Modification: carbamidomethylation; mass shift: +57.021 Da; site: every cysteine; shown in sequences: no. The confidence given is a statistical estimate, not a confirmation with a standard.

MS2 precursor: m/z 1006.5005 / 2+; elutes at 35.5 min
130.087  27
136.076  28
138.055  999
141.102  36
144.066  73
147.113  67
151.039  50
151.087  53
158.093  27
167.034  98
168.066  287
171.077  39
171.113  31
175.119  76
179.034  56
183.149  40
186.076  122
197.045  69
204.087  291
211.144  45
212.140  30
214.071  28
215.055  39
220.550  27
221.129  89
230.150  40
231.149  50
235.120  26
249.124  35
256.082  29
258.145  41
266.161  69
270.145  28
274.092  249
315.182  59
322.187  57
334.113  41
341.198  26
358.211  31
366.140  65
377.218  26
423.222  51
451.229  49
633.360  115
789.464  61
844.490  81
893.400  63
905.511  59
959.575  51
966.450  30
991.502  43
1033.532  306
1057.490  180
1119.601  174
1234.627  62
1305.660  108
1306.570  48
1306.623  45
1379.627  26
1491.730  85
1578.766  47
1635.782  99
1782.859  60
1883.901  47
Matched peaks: 147.113 = y1 +K; 423.222 = y3 +FE; 633.360 = y5 +PL; 789.464 = y6 +R; 959.575 = y8 +GL; 1119.601 = y9 +C; 1234.627 = y10 +D; 1305.660 = y11 +A; 1491.730 = y13 +GE; 1578.766 = y14 +S; 1635.782 = y15 +G; 1782.859 = y16 +F; 1883.901 = y17 +T; 230.150 = b2 +KT; 377.218 = b3 +F; 893.400 = b9; 1379.627 = b13; 130.087 = y1-NH3; 258.145 = y2-H2O; 212.140 = b2-H2O; 358.211 = internal-PLF
Suggested sequence: KTFGSGEADCGLRPLFEK (99%)
Monoisotopic mass: 2010.9833 Da
Mass error: +1.6 ppm
Matched intensity: 24%
Backbone bonds with an ion: 13 of 17
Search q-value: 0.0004
Neutral mass: 2010.986 Da
Specificity: one end was not made by the enzyme

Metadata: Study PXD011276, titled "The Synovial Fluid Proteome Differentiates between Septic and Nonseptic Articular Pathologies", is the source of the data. The origin of the sample is Equus caballus. Recorded for this sample: material: synovial fluid; health: osteoarthritis; extract: ProteoMiner low-abundance protein enrichment, on-bead tryptic digest. Protein cleavage by trypsin. MS instrument: Q Exactive.